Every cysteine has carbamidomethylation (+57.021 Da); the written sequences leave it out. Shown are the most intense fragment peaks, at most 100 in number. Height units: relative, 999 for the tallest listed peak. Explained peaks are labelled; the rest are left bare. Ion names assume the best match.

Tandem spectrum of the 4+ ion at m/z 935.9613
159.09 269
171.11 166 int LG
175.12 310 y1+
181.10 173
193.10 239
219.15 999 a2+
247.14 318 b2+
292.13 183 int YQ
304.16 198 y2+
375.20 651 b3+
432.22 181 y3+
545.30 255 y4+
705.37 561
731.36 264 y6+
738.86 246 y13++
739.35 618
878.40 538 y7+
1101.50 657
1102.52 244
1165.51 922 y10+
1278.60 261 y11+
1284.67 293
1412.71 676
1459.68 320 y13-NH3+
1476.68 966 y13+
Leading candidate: FVQAGSEVSALLGRM[Oxidation]PSAVGYQPTLGTEM[Oxidation]GELQER (good, 90%)
Mods: oxidation on M15 and oxidation on M29 | Molecular formula: C160H258N44O55S2 | Calculated monoisotopic mass: 3739.8186 Da | Intensity explained: 64% | Bonds covered: 11 of 34 | Residues the ladder does not order: F1-V2, A4-Q22, P23-T24, G26-E28, G30-E31

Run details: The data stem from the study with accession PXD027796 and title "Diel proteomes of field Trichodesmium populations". Field populations of the nitrogen-fixing cyanobacterium Trichodesmium were sampled over a diel cycle in the subtropical Atlantic to follow day-night oscillations of the proteome. Colonies were collected in biological triplicate at several time points, and the study asks how photosynthesis and nitrogen fixation can occur together during the day. Conditions of this sample: organism: Trichodesmium; material: colonies of mixed morphology; setting: open ocean surface, subtropical Atlantic; extract: SDS protein extract, tryptic digest. Proteins were digested with trypsin. Spectrometer: Q Exactive HF.